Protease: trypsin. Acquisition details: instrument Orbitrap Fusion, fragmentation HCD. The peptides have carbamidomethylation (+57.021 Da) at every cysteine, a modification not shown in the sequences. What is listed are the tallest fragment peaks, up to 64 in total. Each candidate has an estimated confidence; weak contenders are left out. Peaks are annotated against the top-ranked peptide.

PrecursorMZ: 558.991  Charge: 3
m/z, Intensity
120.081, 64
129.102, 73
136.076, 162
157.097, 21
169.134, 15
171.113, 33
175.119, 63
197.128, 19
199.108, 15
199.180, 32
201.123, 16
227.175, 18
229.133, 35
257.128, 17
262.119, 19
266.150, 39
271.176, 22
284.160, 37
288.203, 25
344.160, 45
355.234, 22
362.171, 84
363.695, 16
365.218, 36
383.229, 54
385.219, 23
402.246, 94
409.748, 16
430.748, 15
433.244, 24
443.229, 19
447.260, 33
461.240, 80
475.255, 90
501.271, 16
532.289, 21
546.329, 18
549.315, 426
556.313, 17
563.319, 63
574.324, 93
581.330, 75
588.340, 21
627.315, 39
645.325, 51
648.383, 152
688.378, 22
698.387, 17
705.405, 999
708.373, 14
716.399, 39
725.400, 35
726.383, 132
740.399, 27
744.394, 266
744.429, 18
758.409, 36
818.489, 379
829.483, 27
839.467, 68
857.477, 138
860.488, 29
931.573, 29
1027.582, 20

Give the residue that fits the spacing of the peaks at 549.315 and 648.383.
gap=99.068; residue=valine (V); residue mass=99.068

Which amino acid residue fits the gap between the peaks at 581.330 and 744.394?
The spacing comes out at 163.064. That corresponds to tyrosine (Y), residue mass 163.063.

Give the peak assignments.
175.119 (y1), 288.203 (y2), 402.246 (y3), 549.315 (y4), 648.383 (y5), 705.405 (y6), 818.489 (y7), 409.748 (y7(2+)), 931.573 (y8), 197.128 (b2), 284.160 (b3), 383.229 (b4), 581.330 (b6), 744.394 (b7), 857.477 (b8), 1027.582 (b10), 271.176 (y2-NH3), 385.219 (y3-NH3), 532.289 (y4-NH3), 688.378 (y6-NH3), 266.150 (b3-H2O), 365.218 (b4-H2O), 563.319 (b6-H2O), 726.383 (b7-H2O), 839.467 (b8-H2O), 169.134 (a2), 355.234 (a4), 716.399 (a7), 829.483 (a8), 129.102 (int GV-CO), 157.097 (int GV), 171.113 (int LG), 199.108 (int PT), 199.180 (int IL-CO), 227.175 (int IL), 262.119 (int FN), 344.160 (int PTY-H2O), 362.171 (int PTY), 447.260 (int YILG), 461.240 (int VPTY), 475.255 (int PTYI), 588.340 (int PTYIL), 645.325 (int PSVPTY), 120.081 (imm F), 136.076 (imm Y)

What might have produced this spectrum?
VPSVPTYILGVFNLR
Chance of being right: 99%

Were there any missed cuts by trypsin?
Zero.

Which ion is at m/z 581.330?
m/z 581.330 is b6: the first 6 residues (VPSVPT), charge 1+.

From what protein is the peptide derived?
Chemotaxis protein CheW (CFH80_06985, A0A2D3WHN6, Sulfurospirillum cavolei), residues 58 to 72; it is shared, with other genes numbering 1.